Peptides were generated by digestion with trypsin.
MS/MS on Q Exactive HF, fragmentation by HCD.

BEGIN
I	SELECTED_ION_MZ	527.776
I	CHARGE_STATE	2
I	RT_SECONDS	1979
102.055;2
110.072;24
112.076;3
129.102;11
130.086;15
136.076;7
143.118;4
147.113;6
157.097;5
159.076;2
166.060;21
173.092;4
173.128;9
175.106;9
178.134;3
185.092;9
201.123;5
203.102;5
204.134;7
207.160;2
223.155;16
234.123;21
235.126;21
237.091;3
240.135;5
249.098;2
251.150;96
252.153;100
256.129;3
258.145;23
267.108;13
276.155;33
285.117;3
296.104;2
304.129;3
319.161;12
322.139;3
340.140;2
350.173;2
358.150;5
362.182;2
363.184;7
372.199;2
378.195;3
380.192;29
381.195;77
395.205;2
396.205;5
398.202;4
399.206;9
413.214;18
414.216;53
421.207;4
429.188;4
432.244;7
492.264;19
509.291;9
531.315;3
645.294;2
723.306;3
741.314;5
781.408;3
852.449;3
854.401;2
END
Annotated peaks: 147.113 [y1+], 204.134 [y2+], 319.161 [y3+], 432.244 [y4+], 531.315 [y5+], 781.408 [y7+], 852.449 [y8+], 203.102 [b2+], 129.102 [y1-H2O+], 130.086 [y1-NH3+], 185.092 [b2-H2O+], 256.129 [b3-H2O+], 175.106 [a2+], 136.076 [Imm-Y]
Potential peptides:
  TTASYVIN[Deamidated]GK (90%)
PTMs: deamidation on N8 | Theoretical neutral mass: 1053.5342 Da | Intensity explained: 13% | Precursor neutral mass: 1053.537 Da